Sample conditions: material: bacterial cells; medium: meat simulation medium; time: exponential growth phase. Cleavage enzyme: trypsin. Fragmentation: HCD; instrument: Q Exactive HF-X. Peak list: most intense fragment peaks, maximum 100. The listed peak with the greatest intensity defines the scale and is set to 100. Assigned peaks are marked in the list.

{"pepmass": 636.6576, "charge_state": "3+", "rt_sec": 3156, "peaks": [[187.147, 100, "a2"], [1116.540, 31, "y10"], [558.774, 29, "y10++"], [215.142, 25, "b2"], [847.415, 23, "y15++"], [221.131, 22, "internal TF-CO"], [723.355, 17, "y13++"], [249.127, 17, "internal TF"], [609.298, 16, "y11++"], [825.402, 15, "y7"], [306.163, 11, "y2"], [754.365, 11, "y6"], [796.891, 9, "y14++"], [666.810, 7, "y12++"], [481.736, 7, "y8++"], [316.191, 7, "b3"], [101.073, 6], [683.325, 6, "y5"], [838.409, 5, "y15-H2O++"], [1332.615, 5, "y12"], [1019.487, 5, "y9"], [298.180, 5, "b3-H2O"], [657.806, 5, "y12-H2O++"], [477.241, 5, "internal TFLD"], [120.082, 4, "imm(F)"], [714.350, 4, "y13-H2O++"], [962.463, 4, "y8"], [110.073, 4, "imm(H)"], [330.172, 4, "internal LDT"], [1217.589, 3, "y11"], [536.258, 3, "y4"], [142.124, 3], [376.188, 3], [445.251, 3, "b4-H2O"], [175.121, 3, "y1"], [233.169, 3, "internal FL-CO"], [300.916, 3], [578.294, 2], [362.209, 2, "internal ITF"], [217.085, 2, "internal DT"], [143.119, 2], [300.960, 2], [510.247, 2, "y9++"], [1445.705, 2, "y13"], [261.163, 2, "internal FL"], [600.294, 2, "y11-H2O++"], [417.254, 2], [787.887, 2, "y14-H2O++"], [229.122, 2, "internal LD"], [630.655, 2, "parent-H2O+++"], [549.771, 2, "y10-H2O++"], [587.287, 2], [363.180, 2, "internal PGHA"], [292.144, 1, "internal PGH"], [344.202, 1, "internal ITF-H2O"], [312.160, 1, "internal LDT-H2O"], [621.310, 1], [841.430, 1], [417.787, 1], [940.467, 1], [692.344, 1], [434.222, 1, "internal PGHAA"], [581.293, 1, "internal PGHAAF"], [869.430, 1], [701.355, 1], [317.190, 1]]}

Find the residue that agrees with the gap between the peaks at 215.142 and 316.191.
The residue mass of threonine (T) is 101.048, which matches the gap of 101.049.

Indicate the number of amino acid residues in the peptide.
Residues: 17.

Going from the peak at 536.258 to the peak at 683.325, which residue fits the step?
With a residue mass of 147.068, phenylalanine (F) matches the gap of 147.067.

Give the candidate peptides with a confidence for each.
TITFLDTPGHAAFTEMR
Assignment confidence: confident, 99%

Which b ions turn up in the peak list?
b2 and b3.

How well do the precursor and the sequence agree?
Referenced to the computed m/z of 636.6489, the error is +13.7 ppm.